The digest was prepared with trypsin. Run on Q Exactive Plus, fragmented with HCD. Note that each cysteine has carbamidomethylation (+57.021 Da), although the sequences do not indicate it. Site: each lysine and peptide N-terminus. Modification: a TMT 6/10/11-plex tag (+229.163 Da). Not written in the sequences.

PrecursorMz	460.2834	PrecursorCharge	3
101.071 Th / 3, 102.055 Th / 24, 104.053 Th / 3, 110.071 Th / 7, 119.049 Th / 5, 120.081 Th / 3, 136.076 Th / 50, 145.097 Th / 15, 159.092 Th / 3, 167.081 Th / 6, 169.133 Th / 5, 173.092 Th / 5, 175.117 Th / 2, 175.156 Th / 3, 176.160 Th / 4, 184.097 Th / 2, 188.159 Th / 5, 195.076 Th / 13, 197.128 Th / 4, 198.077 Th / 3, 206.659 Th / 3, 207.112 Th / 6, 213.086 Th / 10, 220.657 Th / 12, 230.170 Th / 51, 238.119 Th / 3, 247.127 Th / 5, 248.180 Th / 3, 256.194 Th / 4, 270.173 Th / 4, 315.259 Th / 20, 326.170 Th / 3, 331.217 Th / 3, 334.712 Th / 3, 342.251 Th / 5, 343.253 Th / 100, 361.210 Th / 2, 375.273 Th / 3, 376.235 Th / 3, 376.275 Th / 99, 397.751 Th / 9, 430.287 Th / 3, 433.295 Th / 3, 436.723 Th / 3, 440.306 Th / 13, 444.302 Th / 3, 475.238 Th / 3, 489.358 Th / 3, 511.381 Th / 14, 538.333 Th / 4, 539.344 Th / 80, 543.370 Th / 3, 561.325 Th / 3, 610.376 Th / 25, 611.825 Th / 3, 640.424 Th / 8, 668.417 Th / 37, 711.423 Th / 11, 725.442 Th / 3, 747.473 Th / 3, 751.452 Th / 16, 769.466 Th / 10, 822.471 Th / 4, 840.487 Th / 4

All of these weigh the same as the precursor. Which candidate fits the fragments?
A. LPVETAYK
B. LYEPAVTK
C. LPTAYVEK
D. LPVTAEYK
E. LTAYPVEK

LPVETAYK, listed as A. Ion types: b and y; matched: 9 for A, 2 for B, 3 for C, 7 for D and 3 for E.

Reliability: 0.99
Assigned peaks:
m/z 102.055: Imm-E
m/z 136.076: Imm-Y
m/z 145.097: TA-28 internal
m/z 169.133: PV-28 internal
m/z 173.092: TA internal
m/z 197.128: PV internal
m/z 230.170: cleaved tag
m/z 270.173: y2^2
m/z 315.259: a1
m/z 326.170: PVE internal
m/z 343.253: b1
m/z 376.275: y1
m/z 440.306: b2
m/z 511.381: a3
m/z 539.344: y2
m/z 610.376: y3
m/z 640.424: a4
m/z 668.417: b4
m/z 711.423: y4
m/z 751.452: b5-18
m/z 769.466: b5